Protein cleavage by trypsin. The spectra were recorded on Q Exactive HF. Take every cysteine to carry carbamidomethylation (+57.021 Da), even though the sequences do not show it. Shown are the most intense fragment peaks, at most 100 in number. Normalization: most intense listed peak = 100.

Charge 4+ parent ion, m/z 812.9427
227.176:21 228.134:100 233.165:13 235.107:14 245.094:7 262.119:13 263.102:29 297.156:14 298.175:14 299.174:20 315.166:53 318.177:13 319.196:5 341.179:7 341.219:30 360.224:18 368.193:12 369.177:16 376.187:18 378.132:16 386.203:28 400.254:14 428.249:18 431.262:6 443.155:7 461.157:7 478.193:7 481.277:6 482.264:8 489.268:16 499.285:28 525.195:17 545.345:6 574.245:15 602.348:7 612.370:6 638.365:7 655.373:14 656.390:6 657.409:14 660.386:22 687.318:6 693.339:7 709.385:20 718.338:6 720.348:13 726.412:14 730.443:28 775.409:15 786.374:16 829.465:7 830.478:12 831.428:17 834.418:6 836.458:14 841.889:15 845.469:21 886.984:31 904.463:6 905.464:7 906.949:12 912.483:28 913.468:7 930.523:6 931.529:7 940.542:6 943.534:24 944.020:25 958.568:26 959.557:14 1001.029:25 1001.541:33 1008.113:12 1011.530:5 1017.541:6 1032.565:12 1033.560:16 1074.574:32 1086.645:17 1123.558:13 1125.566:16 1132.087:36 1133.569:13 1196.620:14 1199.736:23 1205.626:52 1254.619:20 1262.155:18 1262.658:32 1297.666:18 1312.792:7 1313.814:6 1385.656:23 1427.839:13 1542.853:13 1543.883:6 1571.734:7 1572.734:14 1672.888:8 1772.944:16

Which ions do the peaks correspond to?
y3 +NVK: 360.224
y4 +E: 489.268
y5 +I: 602.348
y6 +K: 730.443
y7 +D: 845.469
y8 +L: 958.568
y9 +K: 1086.645
y10 +L: 1199.736
y12 +DI: 1427.839
y13 +D: 1542.853
y14++ +E: 836.458
y15 +T: 1772.944
y15++: 886.984
y16++ +L: 943.534
y17++ +D: 1001.029
y18++ +F: 1074.574
y19++ +D: 1132.087
y20++ +F: 1205.626
y21++ +I: 1262.155
y22++ +A: 1297.666
b2 +NI: 228.134
b3 +L: 341.219
b4 +S: 428.249
b6 +NL: 655.373
b7 +A: 726.412
y8-H2O: 940.542
y19-NH3++: 1123.558
y20-H2O++: 1196.620
b7-NH3: 709.385
a4: 400.254
internal-IL: 227.176
internal-FD-CO: 235.107
internal-FD: 263.102
internal-LSN-H2O: 297.156
internal-LSN: 315.166
internal-IFD: 376.187
internal-SNLA: 386.203
internal-FDFD: 525.195
y21++ 13C: 1262.658

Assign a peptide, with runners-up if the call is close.
NILSNLAIFDFDLTEDDILKLDKIENVK (confidence 90%)
Probable co-eluting peptide: FNDTFLQWMENVHDWVISR [z=3] - b2 262.119, b4 478.193, y6 775.409, y8 1011.530, y10 1254.619, y11 1385.656, y12 1571.734